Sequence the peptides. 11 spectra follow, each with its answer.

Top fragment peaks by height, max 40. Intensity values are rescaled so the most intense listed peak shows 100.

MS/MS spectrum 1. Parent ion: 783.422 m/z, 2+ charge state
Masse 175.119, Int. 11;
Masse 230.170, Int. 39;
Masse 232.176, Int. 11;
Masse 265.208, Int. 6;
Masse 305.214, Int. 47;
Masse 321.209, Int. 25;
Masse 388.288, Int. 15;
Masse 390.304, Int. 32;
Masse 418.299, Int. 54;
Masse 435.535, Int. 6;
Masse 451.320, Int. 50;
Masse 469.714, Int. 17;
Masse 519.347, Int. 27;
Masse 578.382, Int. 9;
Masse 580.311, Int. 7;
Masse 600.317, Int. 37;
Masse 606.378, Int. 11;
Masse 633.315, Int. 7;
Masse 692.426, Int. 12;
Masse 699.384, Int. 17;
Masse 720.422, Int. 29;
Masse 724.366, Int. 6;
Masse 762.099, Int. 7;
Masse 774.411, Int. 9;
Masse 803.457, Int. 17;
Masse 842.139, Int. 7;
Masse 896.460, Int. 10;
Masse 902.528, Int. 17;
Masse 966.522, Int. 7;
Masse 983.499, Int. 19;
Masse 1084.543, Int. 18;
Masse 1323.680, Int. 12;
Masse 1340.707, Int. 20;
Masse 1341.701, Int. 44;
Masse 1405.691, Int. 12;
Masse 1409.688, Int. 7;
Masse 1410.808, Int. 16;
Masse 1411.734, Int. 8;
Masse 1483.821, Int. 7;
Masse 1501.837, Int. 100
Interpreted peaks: intact tag (305.214); a(1) (390.304); b(1) (418.299); y(1) (451.320); b(2) (519.347); a(3) (578.382); y(2) (600.317); b(3) (606.378); a(4) (692.426); y(3) (699.384); b(4) (720.422); parent-H2O++ (774.411); b(5)-CH4SO (803.457); y(5)-CH4SO (896.460); b(6)-CH4SO (902.528); b(6) (966.522); y(6)-CH4SO (983.499); y(7)-CH4SO (1084.543)
Matches:
* [+304.2071]-LTSNM[+15.9949]VC[+45.9877]K[+304.2071] [0.90]

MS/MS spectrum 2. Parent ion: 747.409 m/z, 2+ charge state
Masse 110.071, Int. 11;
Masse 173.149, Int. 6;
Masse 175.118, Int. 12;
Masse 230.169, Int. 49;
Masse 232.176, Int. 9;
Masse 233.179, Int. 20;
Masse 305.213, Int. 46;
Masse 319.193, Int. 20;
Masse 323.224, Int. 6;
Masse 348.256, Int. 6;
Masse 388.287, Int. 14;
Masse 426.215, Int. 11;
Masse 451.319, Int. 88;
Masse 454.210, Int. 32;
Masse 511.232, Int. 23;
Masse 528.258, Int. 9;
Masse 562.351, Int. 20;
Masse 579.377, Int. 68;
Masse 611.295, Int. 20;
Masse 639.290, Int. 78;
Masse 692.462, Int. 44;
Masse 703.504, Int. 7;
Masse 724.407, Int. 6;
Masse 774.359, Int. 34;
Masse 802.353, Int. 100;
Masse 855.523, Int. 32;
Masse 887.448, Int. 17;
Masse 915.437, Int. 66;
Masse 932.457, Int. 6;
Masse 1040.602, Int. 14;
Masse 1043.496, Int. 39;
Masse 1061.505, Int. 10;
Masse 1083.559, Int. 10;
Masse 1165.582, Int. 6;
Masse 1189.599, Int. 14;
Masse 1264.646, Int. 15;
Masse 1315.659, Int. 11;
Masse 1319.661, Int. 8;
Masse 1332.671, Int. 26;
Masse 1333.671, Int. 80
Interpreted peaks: intact tag (305.213); a(1) (426.215); y(1) (451.319); b(1) (454.210); b(2) (511.232); y(2)-NH3 (562.351); y(2) (579.377); a(3) (611.295); b(3) (639.290); y(3) (692.462); a(4) (774.359); b(4) (802.353); y(4) (855.523); a(5) (887.448); b(5) (915.437); y(6) (1040.602); b(6) (1043.496)
Matches:
* [+304.2071]-C[+45.9877]GQYIQK[+304.2071] [0.90]

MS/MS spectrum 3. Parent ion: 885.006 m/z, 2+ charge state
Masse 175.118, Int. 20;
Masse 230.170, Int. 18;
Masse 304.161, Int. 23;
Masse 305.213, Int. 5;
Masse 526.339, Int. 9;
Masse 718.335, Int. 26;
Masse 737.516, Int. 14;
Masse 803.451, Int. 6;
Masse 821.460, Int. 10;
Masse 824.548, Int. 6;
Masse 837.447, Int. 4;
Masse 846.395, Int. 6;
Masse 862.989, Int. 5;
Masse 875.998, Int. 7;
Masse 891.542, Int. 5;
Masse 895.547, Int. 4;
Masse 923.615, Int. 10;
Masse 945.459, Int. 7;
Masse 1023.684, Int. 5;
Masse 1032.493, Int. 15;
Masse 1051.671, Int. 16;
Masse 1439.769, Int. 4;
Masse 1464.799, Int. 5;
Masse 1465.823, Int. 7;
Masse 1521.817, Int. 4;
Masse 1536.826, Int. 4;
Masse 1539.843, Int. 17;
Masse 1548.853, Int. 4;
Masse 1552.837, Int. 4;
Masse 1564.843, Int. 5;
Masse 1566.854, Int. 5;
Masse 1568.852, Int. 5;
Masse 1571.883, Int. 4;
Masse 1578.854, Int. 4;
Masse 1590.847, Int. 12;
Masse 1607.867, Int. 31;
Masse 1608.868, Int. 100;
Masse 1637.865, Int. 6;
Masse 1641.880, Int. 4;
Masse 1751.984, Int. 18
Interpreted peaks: y(1) (175.118); y(2) (304.161); intact tag (305.213); y(6) (718.335); b(1) (737.516); b(2) (824.548); y(7) (846.395); parent-H2O++ (875.998); b(3) (923.615); y(8) (945.459); a(4) (1023.684); y(9) (1032.493); b(4) (1051.671)
Matches:
* (+304.21)-K(+304.21)SVQPTSEER [0.99]

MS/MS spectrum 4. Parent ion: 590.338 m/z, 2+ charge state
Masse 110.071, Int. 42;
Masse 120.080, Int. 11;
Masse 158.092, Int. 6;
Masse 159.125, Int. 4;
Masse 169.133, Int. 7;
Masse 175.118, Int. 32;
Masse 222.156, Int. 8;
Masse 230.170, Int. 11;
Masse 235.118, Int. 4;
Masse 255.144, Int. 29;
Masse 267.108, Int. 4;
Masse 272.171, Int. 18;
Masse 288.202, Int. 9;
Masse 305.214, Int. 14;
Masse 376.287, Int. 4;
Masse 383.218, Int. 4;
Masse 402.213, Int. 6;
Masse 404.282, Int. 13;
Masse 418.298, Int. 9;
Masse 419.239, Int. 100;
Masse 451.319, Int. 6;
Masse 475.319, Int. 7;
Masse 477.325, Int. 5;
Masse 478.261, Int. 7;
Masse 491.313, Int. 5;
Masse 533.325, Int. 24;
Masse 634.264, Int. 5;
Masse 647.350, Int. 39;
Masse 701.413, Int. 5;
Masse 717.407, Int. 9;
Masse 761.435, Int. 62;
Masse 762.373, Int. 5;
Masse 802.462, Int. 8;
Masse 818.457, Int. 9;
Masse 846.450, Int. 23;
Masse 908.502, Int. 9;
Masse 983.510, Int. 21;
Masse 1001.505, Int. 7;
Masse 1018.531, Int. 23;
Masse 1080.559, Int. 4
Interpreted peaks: imm F (120.080); y(1)-NH3 (158.092); y(1) (175.118); y(2)-NH3 (255.144); y(2) (272.171); intact tag (305.214); y(3)-NH3 (402.213); b(1) (418.298); y(3) (419.239); b(2) (533.325); y(5) (647.350); b(4) (761.435); y(6) (762.373); b(5) (908.502)
Matches:
* (+304.21)-LDLDFPR [0.95]

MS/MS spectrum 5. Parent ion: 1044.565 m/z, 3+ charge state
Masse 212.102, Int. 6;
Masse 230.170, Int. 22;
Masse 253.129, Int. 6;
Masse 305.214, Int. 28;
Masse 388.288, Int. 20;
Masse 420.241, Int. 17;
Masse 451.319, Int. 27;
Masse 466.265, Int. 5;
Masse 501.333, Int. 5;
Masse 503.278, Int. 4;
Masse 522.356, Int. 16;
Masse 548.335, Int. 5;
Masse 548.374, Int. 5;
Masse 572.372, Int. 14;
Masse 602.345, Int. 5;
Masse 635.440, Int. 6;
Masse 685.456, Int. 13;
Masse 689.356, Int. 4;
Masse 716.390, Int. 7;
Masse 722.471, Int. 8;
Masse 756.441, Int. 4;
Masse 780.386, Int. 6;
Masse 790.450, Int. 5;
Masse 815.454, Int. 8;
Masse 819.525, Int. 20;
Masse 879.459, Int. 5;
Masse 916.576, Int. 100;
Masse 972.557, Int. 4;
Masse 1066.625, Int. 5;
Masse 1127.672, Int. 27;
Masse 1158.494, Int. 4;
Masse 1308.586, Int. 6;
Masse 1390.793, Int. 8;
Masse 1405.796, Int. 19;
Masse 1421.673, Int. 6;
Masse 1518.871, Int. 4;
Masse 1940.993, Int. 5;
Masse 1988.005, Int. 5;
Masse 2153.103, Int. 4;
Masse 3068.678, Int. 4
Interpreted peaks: internal-PN (212.102); intact tag (305.214); b(1) (420.241); y(1) (451.319); internal-PPSLA (466.265); b(2)-CH4SO (503.278); y(2) (522.356); b(3)-CH4SO (602.345); y(3) (635.440); b(4)-CH4SO (716.390); y(4) (722.471); b(4) (780.386); b(5)-CH4SO (815.454); y(5) (819.525); b(5) (879.459); y(6) (916.576); y(8) (1127.672); b(9)-CH4SO (1308.586); b(10)-CH4SO (1421.673); b(12)-CH4SO (1940.993)
Matches:
* [+304.2071]-DM[+15.9949]VNVC[+45.9877]ETNLSK[+304.2071]PNPPSLAK[+304.2071] [0.90]

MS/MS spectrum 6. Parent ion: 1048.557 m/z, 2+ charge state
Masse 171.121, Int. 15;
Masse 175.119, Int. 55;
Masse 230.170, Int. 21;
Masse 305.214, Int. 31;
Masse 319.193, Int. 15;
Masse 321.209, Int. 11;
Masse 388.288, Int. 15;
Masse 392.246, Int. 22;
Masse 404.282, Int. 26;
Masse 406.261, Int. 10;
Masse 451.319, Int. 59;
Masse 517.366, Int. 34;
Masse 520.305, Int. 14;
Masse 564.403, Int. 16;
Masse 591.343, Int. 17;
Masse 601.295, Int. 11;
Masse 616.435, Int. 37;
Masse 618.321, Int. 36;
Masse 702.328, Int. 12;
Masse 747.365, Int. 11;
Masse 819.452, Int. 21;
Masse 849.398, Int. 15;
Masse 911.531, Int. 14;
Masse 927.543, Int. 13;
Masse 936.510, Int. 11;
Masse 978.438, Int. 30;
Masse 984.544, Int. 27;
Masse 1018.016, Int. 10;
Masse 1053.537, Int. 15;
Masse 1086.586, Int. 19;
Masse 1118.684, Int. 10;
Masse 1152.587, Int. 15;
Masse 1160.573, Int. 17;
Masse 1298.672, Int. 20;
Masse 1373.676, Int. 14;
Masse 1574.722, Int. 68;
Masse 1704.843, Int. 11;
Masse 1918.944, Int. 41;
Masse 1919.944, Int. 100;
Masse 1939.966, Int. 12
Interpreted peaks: intact tag (305.214); b(1) (406.261); y(1) (451.319); y(2) (564.403); b(3) (702.328); b(4) (849.398); b(5) (978.438); y(7) (1118.684)
Matches:
* [+304.2071]-TFC[+45.9877]FEPLESQIK[+304.2071] [0.90]

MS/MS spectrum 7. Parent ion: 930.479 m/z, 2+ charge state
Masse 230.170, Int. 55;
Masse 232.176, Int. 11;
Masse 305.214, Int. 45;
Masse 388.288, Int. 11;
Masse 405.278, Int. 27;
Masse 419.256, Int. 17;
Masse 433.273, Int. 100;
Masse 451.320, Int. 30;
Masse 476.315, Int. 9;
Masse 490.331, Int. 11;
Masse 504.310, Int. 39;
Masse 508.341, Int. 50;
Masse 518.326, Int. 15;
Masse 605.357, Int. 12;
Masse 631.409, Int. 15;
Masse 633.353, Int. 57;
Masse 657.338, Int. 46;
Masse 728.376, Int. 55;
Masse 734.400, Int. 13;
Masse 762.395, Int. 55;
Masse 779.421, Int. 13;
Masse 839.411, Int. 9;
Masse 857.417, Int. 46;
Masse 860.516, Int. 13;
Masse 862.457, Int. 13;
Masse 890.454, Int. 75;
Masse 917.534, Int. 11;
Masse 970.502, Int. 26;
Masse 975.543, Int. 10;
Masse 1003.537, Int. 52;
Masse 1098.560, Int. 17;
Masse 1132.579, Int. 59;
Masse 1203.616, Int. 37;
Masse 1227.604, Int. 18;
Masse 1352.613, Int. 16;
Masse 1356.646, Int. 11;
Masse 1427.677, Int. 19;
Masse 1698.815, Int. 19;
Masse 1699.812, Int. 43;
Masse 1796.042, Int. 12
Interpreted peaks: intact tag (305.214); a(1) (405.278); b(1) (433.273); y(1) (451.320); a(2) (476.315); y(2)-H2O (490.331); b(2) (504.310); y(2) (508.341); a(3) (605.357); b(3) (633.353); y(3) (657.338); y(4) (728.376); a(4) (734.400); b(4) (762.395); y(5)-H2O (839.411); y(5) (857.417); a(5) (862.457); b(5) (890.454); y(6) (970.502); a(6) (975.543); b(6) (1003.537); y(7) (1098.560); b(7) (1132.579); b(8) (1203.616); y(8) (1227.604); b(9) (1352.613); y(9) (1356.646); y(10) (1427.677)
Matches:
* [+304.2071]-QAEEQLEAC[+45.9877]GK[+304.2071] [0.90]

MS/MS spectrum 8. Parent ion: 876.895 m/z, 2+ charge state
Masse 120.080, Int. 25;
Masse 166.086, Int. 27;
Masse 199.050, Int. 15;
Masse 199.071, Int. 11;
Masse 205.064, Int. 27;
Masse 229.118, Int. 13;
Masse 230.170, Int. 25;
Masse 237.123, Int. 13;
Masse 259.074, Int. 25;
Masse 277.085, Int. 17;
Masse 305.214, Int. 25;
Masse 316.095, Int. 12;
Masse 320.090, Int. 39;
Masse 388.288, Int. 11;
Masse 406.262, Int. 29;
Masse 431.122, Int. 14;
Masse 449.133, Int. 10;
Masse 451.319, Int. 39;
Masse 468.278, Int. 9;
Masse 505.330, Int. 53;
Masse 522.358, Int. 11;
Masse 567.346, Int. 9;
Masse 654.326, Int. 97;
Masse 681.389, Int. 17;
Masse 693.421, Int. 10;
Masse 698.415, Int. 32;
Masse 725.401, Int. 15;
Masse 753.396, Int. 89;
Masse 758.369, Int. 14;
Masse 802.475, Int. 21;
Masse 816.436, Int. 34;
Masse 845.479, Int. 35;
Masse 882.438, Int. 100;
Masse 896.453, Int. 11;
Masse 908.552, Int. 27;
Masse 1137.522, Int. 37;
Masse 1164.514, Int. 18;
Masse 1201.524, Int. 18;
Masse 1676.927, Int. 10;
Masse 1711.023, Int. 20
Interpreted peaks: imm F (120.080); y(1) (166.086); internal-M[+15.9949]G (205.064); internal-VE (229.118); y(2) (237.123); internal-EM[+15.9949]-H2O (259.074); internal-EM[+15.9949] (277.085); intact tag (305.214); internal-M[+15.9949]GD (320.090); b(1) (406.262); internal-EM[+15.9949]GD (449.133); b(2) (505.330); b(3) (654.326); a(4) (725.401); b(4) (753.396); b(5) (882.438); b(8)-CH4SO (1137.522); b(8) (1201.524)
Matches:
* [+304.2071]-TVC[+45.9877]VEM[+15.9949]GDVESAF [0.90]

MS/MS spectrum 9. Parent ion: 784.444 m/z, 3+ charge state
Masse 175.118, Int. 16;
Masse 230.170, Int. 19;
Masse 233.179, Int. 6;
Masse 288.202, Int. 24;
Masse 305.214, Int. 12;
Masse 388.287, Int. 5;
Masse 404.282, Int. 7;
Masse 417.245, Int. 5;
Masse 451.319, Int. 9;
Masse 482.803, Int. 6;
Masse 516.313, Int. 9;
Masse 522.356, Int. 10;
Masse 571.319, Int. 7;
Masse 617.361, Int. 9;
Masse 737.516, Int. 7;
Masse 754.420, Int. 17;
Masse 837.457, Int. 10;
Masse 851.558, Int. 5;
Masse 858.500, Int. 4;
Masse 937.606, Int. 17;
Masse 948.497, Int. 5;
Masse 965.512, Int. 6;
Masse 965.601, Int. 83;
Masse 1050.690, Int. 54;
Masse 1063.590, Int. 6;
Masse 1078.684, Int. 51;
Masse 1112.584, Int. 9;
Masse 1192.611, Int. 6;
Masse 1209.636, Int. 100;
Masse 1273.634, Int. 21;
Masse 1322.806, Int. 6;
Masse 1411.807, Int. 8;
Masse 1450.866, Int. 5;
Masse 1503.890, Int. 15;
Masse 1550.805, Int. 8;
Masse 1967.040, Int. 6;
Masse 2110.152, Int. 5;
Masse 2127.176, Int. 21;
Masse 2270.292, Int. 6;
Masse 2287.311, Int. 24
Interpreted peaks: y(1) (175.118); y(2) (288.202); intact tag (305.214); y(3) (417.245); y(4) (516.313); y(5) (617.361); b(1) (737.516); y(6) (754.420); y(7)-CH4SO (837.457); b(2) (851.558); a(3) (937.606); y(8)-CH4SO (965.512); b(3) (965.601); a(4) (1050.690); b(4) (1078.684); y(9)-CH4SO (1112.584); y(10)-CH4SO (1209.636); y(10) (1273.634); b(6) (1322.806); b(7) (1450.866); y(13)-CH4SO (1550.805)
Matches:
* (+304.21)-K(+304.21)NNIPFQM(+15.99)HTVELR [0.99]

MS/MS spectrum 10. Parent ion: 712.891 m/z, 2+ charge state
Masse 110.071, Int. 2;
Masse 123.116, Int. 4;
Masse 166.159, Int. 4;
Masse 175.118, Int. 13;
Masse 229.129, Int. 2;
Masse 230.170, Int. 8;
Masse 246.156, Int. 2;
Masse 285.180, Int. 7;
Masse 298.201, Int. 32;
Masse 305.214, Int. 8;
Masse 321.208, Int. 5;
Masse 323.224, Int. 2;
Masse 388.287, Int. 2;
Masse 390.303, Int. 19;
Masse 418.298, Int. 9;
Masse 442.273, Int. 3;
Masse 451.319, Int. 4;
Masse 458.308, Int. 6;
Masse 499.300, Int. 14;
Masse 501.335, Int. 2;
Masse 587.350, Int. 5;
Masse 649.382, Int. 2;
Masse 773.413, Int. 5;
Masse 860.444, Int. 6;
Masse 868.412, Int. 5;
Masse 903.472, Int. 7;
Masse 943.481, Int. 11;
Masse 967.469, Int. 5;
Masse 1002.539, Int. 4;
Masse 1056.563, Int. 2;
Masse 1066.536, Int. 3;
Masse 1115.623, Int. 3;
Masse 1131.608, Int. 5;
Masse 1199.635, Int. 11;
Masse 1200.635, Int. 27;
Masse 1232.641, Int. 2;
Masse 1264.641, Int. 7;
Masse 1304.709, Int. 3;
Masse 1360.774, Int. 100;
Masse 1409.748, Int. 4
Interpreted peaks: y(1) (175.118); y(2)-NH3 (229.129); y(2) (246.156); intact tag (305.214); a(1) (390.303); b(1) (418.298); y(4) (458.308); b(2)-CH4SO (501.335); y(5) (587.350); y(7) (773.413); y(8) (860.444); b(6)-CH4SO (903.472); y(9)-CH4SO (943.481); b(6) (967.469); b(7)-CH4SO (1002.539); b(7) (1066.536); b(8)-CH4SO (1115.623); b(9)-H2O (1232.641)
Matches:
* (+304.21)-IM(+15.99)SGEEVLAR [0.99]

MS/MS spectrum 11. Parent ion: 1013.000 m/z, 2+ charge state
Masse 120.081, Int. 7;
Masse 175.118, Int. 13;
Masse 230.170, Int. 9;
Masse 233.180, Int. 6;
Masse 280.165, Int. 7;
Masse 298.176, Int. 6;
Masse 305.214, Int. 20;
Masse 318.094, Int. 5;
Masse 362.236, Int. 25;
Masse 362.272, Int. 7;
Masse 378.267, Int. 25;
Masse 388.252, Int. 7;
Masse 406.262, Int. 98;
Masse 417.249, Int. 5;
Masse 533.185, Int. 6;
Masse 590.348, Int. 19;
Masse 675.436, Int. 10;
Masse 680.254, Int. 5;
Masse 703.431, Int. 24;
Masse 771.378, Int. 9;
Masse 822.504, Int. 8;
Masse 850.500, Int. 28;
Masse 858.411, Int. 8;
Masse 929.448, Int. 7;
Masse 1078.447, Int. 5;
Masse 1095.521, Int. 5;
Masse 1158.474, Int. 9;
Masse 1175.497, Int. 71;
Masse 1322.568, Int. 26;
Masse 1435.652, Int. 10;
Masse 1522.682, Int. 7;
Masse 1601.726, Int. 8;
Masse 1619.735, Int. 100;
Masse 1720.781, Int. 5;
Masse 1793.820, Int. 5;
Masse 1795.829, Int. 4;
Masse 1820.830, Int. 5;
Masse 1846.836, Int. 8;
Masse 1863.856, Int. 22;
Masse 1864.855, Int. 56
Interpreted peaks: imm F (120.081); y(1) (175.118); internal-PSL-H2O (280.165); internal-PSL (298.176); intact tag (305.214); internal-PC[+45.9877]A (318.094); a(1) (378.267); b(1) (406.262); internal-PC[+45.9877]ASGA (533.185); b(3) (590.348); a(4) (675.436); b(4) (703.431); y(7) (771.378); a(5) (822.504); b(5) (850.500); y(8) (858.411); y(9) (929.448); y(10) (1078.447); y(11)-NH3 (1158.474); y(11) (1175.497); y(12) (1322.568); y(13) (1435.652); y(14) (1522.682); y(15)-H2O (1601.726); y(15) (1619.735)
Matches:
* [+304.2071]-TPSLFPC[+45.9877]ASGAFSSFR [0.90]

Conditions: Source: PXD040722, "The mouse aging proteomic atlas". Taxonomy: Mus musculus. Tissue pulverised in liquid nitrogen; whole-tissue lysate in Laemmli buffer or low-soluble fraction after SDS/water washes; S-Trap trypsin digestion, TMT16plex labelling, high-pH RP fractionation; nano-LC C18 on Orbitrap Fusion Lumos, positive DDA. The proteins underwent trypsin digestion. Instrument used: Orbitrap Fusion Lumos.